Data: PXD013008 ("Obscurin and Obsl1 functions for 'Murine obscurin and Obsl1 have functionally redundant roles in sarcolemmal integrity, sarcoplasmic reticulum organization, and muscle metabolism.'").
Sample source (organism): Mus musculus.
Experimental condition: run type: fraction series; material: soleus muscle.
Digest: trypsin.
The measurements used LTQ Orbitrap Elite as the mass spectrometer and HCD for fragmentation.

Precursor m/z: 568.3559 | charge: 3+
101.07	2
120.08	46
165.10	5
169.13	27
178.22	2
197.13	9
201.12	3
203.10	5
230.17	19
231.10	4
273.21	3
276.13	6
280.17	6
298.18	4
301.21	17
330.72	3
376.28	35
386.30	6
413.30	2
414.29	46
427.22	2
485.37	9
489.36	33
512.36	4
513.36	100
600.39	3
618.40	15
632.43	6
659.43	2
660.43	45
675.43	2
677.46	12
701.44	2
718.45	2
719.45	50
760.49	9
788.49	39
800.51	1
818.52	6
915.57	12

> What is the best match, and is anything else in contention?
* [TMT6plex]-ALVFQPVTELK[TMT6plex] - 99%

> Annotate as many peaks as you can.
513.36 (b3), 719.45 (y4), 120.08 (immonium F), 414.29 (b2), 660.43 (b4), 788.49 (b5), 376.28 (y1), 489.36 (y2), 169.13 (int(PV-CO)), 230.17 (whole tag), 301.21 (b1), 618.40 (y3), 915.57 (y6), 760.49 (a5), 485.37 (a3), 197.13 (int(PV)), 818.52 (y5), 276.13 (int(FQ)), 632.43 (a4), 386.30 (a2), 280.17 (int(PVT-H2O)), 203.10 (int(TE-CO)), 231.10 (int(TE)), 298.18 (int(PVT)), 273.21 (a1), 600.39 (y3-H2O), 201.12 (int(VT)), 701.44 (y4-H2O), 427.22 (int(PVTE)), 101.07 (immonium Q), 800.51 (y5-H2O)

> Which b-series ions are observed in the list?
b1, b2, b3, b4 and b5.

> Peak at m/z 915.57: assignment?
The peak at m/z 915.57 is assigned to y6, which represents the last 6 residues (PVTELK), charge 1+.